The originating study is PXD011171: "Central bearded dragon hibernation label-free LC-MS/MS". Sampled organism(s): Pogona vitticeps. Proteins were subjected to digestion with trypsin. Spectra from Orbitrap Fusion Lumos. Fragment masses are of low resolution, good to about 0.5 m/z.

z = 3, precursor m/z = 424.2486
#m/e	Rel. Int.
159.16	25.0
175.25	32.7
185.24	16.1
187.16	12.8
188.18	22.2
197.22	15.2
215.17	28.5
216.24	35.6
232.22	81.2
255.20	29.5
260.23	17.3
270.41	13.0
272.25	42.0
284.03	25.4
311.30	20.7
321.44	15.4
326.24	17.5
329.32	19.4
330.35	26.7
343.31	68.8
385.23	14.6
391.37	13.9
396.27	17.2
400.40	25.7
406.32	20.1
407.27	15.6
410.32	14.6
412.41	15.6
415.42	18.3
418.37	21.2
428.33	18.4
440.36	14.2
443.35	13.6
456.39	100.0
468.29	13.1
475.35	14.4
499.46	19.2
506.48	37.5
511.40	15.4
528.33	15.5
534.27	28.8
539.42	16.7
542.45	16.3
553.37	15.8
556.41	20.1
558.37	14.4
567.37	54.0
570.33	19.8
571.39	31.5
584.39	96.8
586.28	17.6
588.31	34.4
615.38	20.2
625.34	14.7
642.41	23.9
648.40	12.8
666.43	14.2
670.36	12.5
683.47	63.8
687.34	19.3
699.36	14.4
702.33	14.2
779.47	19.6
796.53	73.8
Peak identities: 175.25 is y1 +R, 272.25 is y2 +P, 343.31 is y3 +A, 456.39 is y4 +I, 584.39 is y5 +Q, 683.47 is y6 +V, 796.53 is y7 +L, 506.48 is y9(2+) +SK, 260.23 is b2 +C(+57.02)V, 475.35 is b4 +SK, 588.31 is b5 +L, 255.20 is y2-17, 326.24 is y3-17, 570.33 is b5-18, 232.22 is a2
Assignment: C(+57.02)VSKLVQIAPR (0.99)
Modifications: carbamidomethylation on C1 | Elemental formula: C55H99N17O15S | Calculated mass: 1269.7227 Da | Backbone bonds with an ion: 8 of 10 | Protein match: Heterogeneous nuclear ribonucleoprotein U-like protein 2 isoform X1 (HNRNPUL2, A0ABM5F445) | Residues: 538-548 | Protein's organism: Pogona vitticeps | Neutral mass: 1269.724 Da | Order taken from the database: C1-V2, S3-K4